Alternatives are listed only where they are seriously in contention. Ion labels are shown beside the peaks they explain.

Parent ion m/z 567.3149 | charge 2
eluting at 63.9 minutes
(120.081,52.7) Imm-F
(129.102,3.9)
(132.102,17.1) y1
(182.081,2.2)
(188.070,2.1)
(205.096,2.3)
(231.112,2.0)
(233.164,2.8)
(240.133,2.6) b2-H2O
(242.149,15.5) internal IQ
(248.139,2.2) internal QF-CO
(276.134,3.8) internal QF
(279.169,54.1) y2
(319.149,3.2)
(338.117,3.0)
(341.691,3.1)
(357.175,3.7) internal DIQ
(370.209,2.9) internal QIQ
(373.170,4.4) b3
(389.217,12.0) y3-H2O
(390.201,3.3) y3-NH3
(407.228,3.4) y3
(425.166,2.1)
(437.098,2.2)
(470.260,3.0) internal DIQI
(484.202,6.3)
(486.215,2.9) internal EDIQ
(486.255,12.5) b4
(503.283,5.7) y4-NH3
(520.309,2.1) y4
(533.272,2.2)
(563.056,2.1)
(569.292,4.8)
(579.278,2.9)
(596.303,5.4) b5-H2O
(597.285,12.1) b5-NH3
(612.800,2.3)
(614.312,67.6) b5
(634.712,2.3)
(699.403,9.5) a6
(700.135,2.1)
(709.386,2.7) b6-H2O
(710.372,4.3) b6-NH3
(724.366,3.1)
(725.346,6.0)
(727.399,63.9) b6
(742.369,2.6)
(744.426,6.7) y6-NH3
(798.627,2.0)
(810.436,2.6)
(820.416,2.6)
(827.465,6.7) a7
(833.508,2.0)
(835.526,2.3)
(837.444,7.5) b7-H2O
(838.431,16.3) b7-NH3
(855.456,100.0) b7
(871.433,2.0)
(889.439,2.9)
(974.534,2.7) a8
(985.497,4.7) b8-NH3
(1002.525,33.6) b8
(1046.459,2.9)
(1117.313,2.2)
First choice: KEDIQIQFL [99%]
Mods: none
Precursor mass error: +2.1 ppm
Intensity explained: 86%
Cleavages seen: 6 of 8
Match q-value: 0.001
Taxon: Homo sapiens

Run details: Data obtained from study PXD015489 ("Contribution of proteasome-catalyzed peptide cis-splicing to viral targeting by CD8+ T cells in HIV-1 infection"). Sample: Homo sapiens. Sample details: strain: C8166; material: T cell line cells; treatment: HIV-1 IIIB infection; extract: HLA class I-bound peptides (W6/32 immunoprecipitation). Take into account that no protease digestion was applied to these peptides. The peptides were measured on Orbitrap Fusion Lumos.